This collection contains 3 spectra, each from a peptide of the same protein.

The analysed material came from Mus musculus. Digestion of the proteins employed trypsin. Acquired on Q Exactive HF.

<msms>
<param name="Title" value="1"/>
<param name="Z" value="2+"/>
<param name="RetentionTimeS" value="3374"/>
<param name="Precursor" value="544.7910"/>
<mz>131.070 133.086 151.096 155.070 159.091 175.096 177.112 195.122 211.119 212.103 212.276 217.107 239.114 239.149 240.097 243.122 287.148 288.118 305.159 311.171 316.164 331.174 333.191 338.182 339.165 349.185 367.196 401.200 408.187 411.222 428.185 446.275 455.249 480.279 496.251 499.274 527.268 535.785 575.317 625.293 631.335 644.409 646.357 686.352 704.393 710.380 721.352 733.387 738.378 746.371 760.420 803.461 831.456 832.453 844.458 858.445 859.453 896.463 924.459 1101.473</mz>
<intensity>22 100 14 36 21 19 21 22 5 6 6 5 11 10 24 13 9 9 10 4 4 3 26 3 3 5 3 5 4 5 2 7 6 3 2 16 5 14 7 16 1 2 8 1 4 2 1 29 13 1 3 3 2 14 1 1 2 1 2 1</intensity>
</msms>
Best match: QQVSAELWK (confident)
Assigned peaks: W immonium at 159.09 | b2-H2O at 239.11 | b2-NH3 at 240.10 | int. SAE at 288.12 | y2-NH3 at 316.16 | y2 at 333.19 | b3-H2O at 338.18 | b3-NH3 at 339.17 | y6^2 at 367.20 | int. SAEL at 401.20 | y3 at 446.28 | b5-H2O at 496.25 | parent-H2O^2 at 535.79 | y4 at 575.32 | b6-H2O at 625.29 | y5 at 646.36 | y6 at 733.39 | b7-H2O at 738.38 | y7 at 832.45 | b8-H2O at 924.46

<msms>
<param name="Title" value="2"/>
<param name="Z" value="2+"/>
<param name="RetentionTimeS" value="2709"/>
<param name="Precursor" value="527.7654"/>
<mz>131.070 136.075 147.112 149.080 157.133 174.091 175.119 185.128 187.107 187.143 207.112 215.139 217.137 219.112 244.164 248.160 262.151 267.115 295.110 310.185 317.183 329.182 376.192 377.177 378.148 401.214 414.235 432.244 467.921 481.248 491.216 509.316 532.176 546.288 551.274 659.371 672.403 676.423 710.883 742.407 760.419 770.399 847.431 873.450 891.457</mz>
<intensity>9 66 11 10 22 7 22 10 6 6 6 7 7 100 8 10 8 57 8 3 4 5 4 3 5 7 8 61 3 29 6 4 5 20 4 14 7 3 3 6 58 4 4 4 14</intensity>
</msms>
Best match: YMTLNPSTK (confident)
Assigned peaks: Y immonium at 136.08 | y1 at 147.11 | int. TL-CO at 187.14 | int. TL at 215.14 | y2 at 248.16 | a2 at 267.12 | b2 at 295.11 | y3-H2O at 317.18 | int. TLN at 329.18 | b3-H2O at 378.15 | y4-H2O at 414.24 | y4 at 432.24 | y5 at 546.29 | y6 at 659.37 | y7-H2O at 742.41 | y7 at 760.42 | y8-H2O at 873.45 | y8 at 891.46

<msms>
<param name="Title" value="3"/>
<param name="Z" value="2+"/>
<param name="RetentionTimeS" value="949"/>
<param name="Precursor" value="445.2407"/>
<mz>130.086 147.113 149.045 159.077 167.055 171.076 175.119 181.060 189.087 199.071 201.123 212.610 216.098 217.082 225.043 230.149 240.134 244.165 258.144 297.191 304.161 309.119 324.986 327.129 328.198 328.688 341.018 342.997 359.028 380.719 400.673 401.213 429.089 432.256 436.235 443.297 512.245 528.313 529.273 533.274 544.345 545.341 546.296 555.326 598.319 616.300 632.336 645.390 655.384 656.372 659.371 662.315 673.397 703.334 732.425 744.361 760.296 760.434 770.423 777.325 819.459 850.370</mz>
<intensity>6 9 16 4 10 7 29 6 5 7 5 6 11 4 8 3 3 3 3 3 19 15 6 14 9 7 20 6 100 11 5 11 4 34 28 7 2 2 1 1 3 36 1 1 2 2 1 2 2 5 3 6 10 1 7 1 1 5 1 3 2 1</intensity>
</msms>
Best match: ESQLKER (confident)
Assigned peaks: y1 at 175.12 | a2 at 189.09 | b2-H2O at 199.07 | int. SQ at 216.10 | b2 at 217.08 | int. KE-CO at 230.15 | int. KE-H2O at 240.13 | int. KE at 258.14 | y2 at 304.16 | b3-H2O at 327.13 | y5-H2O^2 at 328.20 | y5-NH3^2 at 328.69 | y6^2 at 380.72 | y3 at 432.26 | parent-H2O^2 at 436.24 | y4-NH3 at 528.31 | y4 at 545.34 | y5-H2O at 655.38 | y5-NH3 at 656.37 | y5 at 673.40 | y6 at 760.43

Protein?
Tyrosine-protein kinase BAZ1B (Baz1b, Q9Z277).

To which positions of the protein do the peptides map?
YMTLNPSTK (298-306), QQVSAELWK (771-779), ESQLKER (1014-1020).

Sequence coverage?
2% coverage, from 25 of 1479 residues.